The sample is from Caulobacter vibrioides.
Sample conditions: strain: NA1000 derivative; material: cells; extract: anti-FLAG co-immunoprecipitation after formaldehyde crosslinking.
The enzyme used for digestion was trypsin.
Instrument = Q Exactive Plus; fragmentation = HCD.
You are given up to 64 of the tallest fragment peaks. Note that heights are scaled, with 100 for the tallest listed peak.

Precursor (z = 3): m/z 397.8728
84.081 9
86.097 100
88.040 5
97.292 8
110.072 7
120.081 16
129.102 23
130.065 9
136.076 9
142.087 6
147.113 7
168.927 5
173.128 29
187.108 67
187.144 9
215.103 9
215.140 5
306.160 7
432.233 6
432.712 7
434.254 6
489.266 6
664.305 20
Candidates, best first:
  DVITVDDMRK [almost certain]
Formula: C49H86N14O18S; Theoretical neutral mass: 1190.5965 Da; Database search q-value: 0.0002; From protein: Adenosylhomocysteinase (ahcY, Q9ABH0); Taxon: Caulobacter vibrioides; Precursor neutral mass: 1190.597 Da
Explained peaks: imm K-NH3 at 84.081, imm L/I at 86.097, a1 at 88.040, y1-H2O at 129.102, y1 at 147.113, a2 at 187.108, IT-CO internal at 187.144, b2 at 215.103, IT internal at 215.140, y7++ at 432.712, y3 at 434.254, y8++ at 489.266, y5 at 664.305